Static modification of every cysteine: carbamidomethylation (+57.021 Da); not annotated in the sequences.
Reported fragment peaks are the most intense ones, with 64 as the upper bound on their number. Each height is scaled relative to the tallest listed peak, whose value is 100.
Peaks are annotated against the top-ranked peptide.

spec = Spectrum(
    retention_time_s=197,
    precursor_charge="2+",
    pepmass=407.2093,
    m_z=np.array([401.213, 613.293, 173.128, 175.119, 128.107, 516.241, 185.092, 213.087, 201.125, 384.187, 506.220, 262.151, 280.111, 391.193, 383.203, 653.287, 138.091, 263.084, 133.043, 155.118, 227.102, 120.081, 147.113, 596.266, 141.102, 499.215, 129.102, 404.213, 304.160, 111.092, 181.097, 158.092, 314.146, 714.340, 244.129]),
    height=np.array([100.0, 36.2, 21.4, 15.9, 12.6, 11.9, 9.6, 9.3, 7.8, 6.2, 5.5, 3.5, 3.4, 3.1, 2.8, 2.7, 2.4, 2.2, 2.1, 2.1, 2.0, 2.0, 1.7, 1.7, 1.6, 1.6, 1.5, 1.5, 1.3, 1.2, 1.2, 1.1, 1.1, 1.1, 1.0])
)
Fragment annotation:
y1+ +R: 175.119
y2+ +E: 304.160
y3+ +P: 401.213
y4+ +D: 516.241
y5+ +P: 613.293
y6+ +T: 714.340
b2+ +VT: 201.125
y1-NH3+: 158.092
y3-H2O+: 383.203
y3-NH3+: 384.187
y4-NH3+: 499.215
y5-NH3+: 596.266
a2+: 173.128
int PD-CO: 185.092
int PD: 213.087
int PE: 227.102
Proposed peptide: VTPDPER
Confidence: 0.99
Close rivals: none
Molecular formula: C34H56N10O13; Monoisotopic mass: 812.4028 Da; Matched intensity: 81%; Cleavages seen: 6 of 6; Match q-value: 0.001; Precursor neutral mass: 812.404 Da; Stretches of unproven order: none

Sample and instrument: Deep-scale proteomes of cell line models used in SARS-CoV-2 research (Calu-3, Caco-2, ACE2-transfected A549, Vero E6) and proteome changes upon viral infection of Vero E6 cells, reanalysed here. For digestion, trypsin was used. MS/MS acquired on Orbitrap Fusion Lumos.